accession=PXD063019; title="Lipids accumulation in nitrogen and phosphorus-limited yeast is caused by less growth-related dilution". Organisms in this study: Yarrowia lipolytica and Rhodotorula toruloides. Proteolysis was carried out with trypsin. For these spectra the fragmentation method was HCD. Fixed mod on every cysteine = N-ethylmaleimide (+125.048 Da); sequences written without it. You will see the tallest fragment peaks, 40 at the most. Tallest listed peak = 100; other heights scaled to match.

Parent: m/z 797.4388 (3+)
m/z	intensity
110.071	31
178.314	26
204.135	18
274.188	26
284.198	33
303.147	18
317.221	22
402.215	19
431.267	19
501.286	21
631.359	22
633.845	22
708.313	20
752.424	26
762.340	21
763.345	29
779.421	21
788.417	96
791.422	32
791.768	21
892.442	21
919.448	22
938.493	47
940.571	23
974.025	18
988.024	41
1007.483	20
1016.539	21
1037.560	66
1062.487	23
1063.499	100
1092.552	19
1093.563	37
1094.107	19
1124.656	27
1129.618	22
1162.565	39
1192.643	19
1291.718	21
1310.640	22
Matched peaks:
204.135	y_2 +GK
317.221	y_3 +L
1016.539	y_10
1129.618	y_11 +L
633.845	y_12^2 +H
940.571	b_9
1124.656	b_11 +PS
631.359	b_12^2 +H
752.424	b_14^2 +LE
938.493	b_18^2
988.024	b_19^2 +V
1037.560	b_20^2 +V
1094.107	b_21^2 +L
779.421	b_15-NH3^2
791.768	p-NH3^3
284.198	int. LVA
110.071	imm(H)
Best hit: RVSLSLVANPSHLEAEDGVVLGK
Reliability: high, 90%
Close rivals: none
Calculated mass: 2389.2965 Da
Precursor error: -0.8 ppm
Observed mass: 2389.295 Da
Order taken from the database: R1-N9, P10-S11, A15-G18, G22-K23